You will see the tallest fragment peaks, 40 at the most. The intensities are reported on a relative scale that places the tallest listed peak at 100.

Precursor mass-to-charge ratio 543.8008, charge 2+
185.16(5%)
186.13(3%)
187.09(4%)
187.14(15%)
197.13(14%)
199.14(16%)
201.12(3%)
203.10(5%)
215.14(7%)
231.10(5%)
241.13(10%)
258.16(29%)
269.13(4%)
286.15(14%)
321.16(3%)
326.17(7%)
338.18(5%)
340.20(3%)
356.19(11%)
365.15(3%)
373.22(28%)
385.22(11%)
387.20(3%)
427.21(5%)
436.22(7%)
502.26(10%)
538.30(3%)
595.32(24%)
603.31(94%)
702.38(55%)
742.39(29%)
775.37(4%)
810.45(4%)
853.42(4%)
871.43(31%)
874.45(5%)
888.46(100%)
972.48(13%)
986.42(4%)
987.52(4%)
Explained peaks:
- y3, 373.22
- y4, 502.26
- y5, 603.31
- y6, 702.38
- y7, 888.46
- y8, 987.52
- b2, 199.14
- b3, 385.22
- y3-NH3, 356.19
- y7-NH3, 871.43
- y7-NH3++, 436.22
- internal VT, 201.12
- internal TE-CO, 203.10
- internal TE, 231.10
- internal VW-CO, 258.16
- internal VW, 286.15
- internal WVT, 387.20
Proposed sequence: VVWVTEPTR [confident, 99%]
Elemental formula: C50H79N13O14
Monoisotopic mass: 1085.5869 Da
Precursor error: +0.1 ppm
Matched intensity: 70%
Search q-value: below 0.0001
Source protein: Metallo-beta-lactamase domain-containing protein (CT0187, Q8KFY3)
Residues: 123-131
Precursor neutral mass: 1085.587 Da
Order not shown by the fragments: P7-R9
Likely interfering peptide: LTEFGTVYR [z=2] - b2 215.14, y2 338.18, y4 538.30, y5 595.32, y6 742.39, y8 972.48

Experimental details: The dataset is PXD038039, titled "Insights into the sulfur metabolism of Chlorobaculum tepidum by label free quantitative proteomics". This sample is of Chlorobaculum tepidum TLS origin. Experimental condition: material: whole cell lysate; time: 20 hours post incubation. Proteins were cut into peptides with trypsin. Precursors were fragmented using HCD.